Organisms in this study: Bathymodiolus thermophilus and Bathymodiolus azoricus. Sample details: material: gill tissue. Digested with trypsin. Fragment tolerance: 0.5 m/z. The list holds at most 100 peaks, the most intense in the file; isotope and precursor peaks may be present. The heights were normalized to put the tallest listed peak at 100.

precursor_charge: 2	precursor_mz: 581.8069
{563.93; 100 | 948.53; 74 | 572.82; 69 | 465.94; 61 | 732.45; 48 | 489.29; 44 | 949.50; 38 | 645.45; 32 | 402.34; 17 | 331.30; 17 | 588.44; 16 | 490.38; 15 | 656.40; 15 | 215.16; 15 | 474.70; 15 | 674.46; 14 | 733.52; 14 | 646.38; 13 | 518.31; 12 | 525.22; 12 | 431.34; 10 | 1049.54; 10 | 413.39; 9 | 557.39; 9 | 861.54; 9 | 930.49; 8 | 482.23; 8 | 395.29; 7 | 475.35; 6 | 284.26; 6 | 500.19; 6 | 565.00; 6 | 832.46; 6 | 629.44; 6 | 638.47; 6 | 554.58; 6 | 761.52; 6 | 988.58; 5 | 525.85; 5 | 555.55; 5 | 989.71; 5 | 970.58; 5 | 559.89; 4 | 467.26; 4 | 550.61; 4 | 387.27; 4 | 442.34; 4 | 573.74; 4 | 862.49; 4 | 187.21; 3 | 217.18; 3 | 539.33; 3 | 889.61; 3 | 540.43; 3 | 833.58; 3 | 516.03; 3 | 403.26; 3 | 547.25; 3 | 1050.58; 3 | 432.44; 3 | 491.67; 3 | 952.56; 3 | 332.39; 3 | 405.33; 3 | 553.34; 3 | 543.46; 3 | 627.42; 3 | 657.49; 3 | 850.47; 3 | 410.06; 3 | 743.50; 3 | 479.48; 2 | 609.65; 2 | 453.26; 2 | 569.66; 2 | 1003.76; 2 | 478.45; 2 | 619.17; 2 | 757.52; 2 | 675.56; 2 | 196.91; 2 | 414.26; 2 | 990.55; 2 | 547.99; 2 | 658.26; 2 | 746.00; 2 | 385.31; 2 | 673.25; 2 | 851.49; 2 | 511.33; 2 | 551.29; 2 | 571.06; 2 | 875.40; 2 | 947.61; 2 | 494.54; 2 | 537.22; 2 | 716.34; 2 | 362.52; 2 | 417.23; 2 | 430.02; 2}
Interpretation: ITSESGVSAGVR, high, 99%
Modifications: none
Precursor mass error: +0.2 ppm
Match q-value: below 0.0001
Peak assignments:
187.21  a2+
215.16  b2+
284.26  b3-H2O+
331.30  y3+
402.34  y4+
413.39  b4-H2O+
414.26  b4-H2O+ 13C
431.34  b4+
432.44  b4+ 13C
465.94  y10-H2O++
474.70  y10++
489.29  y5+
490.38  y5+ 13C
518.31  b5+
525.22  y11++
557.39  b6-H2O+
572.82  p-H2O++
588.44  y6+
627.42  y7-H2O+
645.45  y7+
646.38  y7+ 13C
656.40  b7-H2O+
657.49  b7-H2O+ 13C
674.46  b7+
675.56  b7+ 13C
732.45  y8+
733.52  y8+ 13C
743.50  b8-H2O+
761.52  b8+
832.46  b9+
833.58  b9+ 13C
861.54  y9+
862.49  y9+ 13C
889.61  b10+
930.49  y10-H2O+
948.53  y10+
949.50  y10+ 13C
970.58  b11-H2O+
988.58  b11+
1049.54  y11+
1050.58  y11+ 13C